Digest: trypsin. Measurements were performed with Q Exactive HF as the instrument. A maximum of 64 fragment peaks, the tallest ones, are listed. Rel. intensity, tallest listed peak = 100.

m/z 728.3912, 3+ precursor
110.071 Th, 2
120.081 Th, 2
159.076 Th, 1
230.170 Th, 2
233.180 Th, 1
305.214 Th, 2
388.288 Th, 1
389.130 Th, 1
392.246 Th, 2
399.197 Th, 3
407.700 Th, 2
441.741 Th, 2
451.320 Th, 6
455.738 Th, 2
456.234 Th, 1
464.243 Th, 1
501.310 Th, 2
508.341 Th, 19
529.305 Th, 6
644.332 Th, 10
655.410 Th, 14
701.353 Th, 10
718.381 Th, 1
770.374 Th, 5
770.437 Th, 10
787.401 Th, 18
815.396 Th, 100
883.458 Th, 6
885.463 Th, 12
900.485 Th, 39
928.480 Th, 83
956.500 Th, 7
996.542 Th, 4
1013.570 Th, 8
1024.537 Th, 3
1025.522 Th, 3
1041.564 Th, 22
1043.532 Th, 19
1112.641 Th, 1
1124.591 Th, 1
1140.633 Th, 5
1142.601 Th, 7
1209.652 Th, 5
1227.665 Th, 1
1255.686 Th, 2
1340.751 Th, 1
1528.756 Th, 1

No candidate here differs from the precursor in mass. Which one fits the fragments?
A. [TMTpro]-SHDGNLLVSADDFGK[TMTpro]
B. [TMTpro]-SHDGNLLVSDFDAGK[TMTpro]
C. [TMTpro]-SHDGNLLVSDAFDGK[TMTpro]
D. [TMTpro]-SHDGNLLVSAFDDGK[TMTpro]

A
The b and y ions that match come to 19 for A, 15 for B, 16 for C and 16 for D.

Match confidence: 99%
Assigned peaks: 110.071 imm H, 120.081 imm F, 159.076 internal SA, 305.214 tag ion, 389.130 internal SADD, 392.246 b1, 399.197 b5-H2O++, 451.320 y1, 455.738 b6-H2O++, 456.234 b6-NH3++, 501.310 a2, 508.341 y2, 529.305 b2, 644.332 b3, 655.410 y3, 701.353 b4, 770.437 y4, 787.401 a5, 815.396 b5, 885.463 y5, 900.485 a6, 928.480 b6, 956.500 y6, 1013.570 a7, 1024.537 b7-NH3, 1025.522 y7-H2O, 1041.564 b7, 1043.532 y7, 1112.641 a8, 1124.591 y8-H2O, 1140.633 b8, 1142.601 y8, 1209.652 b9-H2O, 1227.665 b9, 1255.686 y9, 1528.756 b12